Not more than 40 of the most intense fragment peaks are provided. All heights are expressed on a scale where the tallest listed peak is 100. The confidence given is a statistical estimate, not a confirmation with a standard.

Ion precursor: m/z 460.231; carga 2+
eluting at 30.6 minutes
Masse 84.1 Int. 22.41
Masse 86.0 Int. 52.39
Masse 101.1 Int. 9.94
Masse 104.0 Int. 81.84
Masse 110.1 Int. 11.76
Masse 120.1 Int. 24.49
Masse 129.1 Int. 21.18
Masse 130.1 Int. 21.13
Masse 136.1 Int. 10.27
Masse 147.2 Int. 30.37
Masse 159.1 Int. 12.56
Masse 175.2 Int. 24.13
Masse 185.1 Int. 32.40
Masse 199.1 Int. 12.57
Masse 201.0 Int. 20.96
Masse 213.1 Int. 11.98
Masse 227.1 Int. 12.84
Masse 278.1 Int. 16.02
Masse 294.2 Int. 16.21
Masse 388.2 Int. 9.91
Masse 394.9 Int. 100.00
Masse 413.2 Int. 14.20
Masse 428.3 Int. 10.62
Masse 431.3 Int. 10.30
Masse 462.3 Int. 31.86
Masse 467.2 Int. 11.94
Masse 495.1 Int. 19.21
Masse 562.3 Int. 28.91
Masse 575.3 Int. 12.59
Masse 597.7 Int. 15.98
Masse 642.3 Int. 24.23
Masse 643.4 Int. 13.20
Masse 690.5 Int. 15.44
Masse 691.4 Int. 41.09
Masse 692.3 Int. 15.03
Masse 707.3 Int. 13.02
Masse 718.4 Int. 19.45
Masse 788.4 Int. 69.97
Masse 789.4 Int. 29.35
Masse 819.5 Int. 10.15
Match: DNDIALMK (very high)
Modifications: none
Formula: C38H66N10O14S
Monoisotopic mass: 918.4481 Da
Bonds covered: 5 of 7
Precursor neutral mass: 918.447 Da
Stretches of unproven order: D1-N2, A5-L6
Peak identities: 147.2 = y1, 278.1 = y2, 462.3 = y4, 575.3 = y5, 690.5 = y6, 642.3 = b6, 129.1 = y1-H2O, 213.1 = b2-NH3, 86.0 = imm(L/I), 104.0 = imm(M), 643.4 = b6 13C

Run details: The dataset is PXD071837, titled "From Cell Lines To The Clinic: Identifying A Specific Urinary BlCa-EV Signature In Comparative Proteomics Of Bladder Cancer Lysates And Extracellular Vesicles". Sample origin: Homo sapiens. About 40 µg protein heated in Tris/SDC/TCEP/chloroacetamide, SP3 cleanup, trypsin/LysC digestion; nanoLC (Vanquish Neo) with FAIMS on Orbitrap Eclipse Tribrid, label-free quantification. Enzyme: trypsin. Fragment spectra were generated by HCD and measured on Orbitrap Eclipse. Low-resolution MS/MS; allow 0.5 m/z on fragment masses.